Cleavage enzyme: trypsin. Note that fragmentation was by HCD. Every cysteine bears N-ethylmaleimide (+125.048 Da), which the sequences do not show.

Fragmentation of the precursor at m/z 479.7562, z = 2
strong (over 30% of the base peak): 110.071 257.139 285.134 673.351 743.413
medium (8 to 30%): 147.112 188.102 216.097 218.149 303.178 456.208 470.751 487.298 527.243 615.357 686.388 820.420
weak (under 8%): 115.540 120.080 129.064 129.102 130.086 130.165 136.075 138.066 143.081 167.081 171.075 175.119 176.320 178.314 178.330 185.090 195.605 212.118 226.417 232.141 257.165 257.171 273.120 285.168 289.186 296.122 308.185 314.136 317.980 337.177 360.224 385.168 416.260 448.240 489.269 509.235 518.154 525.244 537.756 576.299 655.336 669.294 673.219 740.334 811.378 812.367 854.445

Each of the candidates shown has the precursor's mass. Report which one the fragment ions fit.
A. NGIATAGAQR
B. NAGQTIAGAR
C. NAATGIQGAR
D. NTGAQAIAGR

Answer: D
Compare the matched b and y ions: 2 for A, 3 for B, 2 for C and 11 for D.

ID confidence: almost certain, 99%
Fragment assignments:
175.119,y1
188.102,a2
216.097,b2
232.141,y2
273.120,b3
285.168,y3-H2O
303.178,y3
308.185,y6^2
416.260,y4
470.751,precursor-H2O^2
487.298,y5
525.244,b6-H2O
615.357,y6
686.388,y7
743.413,y8